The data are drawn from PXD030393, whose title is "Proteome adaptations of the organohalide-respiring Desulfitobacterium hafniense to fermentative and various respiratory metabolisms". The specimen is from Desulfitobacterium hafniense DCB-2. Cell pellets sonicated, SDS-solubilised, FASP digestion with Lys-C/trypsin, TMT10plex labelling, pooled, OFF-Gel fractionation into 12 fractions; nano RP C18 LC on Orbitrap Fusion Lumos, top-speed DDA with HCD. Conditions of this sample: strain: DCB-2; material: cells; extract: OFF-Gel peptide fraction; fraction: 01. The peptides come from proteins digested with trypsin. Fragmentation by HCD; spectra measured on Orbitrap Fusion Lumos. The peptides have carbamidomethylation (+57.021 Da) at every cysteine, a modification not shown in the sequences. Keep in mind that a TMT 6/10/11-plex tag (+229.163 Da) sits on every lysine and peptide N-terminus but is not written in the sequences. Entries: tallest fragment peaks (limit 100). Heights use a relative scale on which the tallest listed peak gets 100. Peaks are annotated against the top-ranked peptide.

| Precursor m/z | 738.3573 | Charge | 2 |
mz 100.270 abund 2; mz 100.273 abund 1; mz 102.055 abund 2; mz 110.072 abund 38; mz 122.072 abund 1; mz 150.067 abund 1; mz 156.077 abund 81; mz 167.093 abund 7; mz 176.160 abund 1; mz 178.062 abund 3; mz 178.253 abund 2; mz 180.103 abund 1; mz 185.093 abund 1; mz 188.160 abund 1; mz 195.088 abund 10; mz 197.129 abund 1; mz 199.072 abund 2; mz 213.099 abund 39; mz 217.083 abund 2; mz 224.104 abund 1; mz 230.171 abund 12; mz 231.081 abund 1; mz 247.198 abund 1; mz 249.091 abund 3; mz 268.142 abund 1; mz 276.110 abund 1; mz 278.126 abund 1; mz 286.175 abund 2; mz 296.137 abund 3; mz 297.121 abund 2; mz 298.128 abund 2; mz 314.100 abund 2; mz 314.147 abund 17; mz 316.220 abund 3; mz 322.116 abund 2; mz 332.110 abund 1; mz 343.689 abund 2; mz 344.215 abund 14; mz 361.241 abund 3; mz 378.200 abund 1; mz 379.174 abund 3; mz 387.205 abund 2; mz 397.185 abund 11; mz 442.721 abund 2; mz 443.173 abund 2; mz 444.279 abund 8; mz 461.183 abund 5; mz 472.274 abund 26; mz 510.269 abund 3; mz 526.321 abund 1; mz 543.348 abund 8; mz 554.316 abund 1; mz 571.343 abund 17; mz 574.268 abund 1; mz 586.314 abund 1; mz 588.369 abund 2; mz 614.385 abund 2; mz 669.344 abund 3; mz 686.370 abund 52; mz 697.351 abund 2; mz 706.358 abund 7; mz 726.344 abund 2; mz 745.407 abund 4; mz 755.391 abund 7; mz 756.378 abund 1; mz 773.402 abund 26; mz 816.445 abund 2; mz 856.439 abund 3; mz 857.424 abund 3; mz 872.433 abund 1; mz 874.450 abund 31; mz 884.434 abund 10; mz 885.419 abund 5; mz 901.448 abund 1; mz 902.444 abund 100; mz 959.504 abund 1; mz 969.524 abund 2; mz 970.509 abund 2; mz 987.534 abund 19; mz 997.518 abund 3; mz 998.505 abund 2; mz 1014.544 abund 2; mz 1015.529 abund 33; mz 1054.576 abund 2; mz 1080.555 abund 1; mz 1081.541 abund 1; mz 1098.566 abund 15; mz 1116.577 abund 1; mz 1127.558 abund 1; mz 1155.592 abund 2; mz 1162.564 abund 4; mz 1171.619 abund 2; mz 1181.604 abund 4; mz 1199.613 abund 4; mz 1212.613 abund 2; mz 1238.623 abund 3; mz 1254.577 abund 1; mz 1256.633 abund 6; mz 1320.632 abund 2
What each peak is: 156.077 y1, 213.099 y2, 314.147 y3, 461.183 y4, 574.268 y5, 344.215 b1, 472.274 b2, 571.343 b3, 686.370 b4, 773.402 b5, 902.444 b6, 1015.529 b7, 1162.564 b8, 1320.632 b10, 195.088 y2-H2O, 296.137 y3-H2O, 397.185 y4-CH4SO, 443.173 y4-H2O, 510.269 y5-CH4SO, 726.344 y7-CH4SO, 554.316 b3-NH3, 669.344 b4-NH3, 755.391 b5-H2O, 756.378 b5-NH3, 884.434 b6-H2O, 885.419 b6-NH3, 997.518 b7-H2O, 998.505 b7-NH3, 1098.566 b8-CH4SO, 1199.613 b9-CH4SO, 1256.633 b10-CH4SO, 316.220 a1, 444.279 a2, 543.348 a3, 745.407 a5, 874.450 a6, 987.534 a7, 706.358 precursor-CH4SO²⁺, 199.072 int. SE-H2O, 217.083 int. SE, 231.081 int. M[+15.9949]T-H2O, 249.091 int. M[+15.9949]T, 314.100 int. DSE-H2O, 332.110 int. DSE, 102.055 immonium E, 110.072 immonium H, 230.171 intact tag
Likeliest peptide: NQVDSEIM[+15.9949]TGH - secure, 99%
PTMs: oxidation on M8
Formula: C57[13C]4H99N16[15N]O23S
Monoisotopic mass: 1474.6925 Da
Intensity explained: 87%
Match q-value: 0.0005
Protein's organism: Desulfitobacterium hafniense